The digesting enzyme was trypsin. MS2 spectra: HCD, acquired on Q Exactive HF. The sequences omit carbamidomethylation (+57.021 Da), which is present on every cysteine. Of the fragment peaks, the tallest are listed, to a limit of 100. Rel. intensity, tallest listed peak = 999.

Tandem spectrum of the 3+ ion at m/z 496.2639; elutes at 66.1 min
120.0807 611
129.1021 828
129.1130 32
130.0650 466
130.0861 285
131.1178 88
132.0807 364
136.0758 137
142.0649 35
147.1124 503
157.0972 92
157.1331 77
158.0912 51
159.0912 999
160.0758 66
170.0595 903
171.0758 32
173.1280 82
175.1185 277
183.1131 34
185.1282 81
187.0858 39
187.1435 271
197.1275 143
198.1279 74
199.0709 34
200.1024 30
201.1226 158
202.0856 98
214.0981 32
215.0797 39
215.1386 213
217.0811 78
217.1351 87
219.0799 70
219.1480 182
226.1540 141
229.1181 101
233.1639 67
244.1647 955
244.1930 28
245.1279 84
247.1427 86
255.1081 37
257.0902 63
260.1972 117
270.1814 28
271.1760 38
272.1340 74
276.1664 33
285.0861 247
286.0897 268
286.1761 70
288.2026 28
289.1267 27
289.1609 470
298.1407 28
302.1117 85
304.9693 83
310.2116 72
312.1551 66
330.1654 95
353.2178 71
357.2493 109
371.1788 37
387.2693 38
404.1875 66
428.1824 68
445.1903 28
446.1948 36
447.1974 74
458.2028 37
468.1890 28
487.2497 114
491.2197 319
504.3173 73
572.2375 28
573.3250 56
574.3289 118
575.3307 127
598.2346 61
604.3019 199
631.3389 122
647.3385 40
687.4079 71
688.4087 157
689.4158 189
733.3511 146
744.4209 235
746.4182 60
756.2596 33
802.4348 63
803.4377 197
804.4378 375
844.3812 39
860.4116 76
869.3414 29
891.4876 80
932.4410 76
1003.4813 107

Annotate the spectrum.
[(175.1185, "y1"), (289.1609, "y2"), (404.1875, "y3"), (491.2197, "y4"), (604.3019, "y5"), (733.3511, "y6"), (932.4410, "y8"), (1003.4813, "y9"), (157.0972, "b2"), (270.1814, "b3"), (158.0912, "y1-NH3"), (272.1340, "y2-NH3"), (844.3812, "y7-NH3"), (353.2178, "b4-H2O"), (129.1021, "a2"), (129.1130, "immonium R")]

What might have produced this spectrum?
GVITIAAQELSDNR, 99%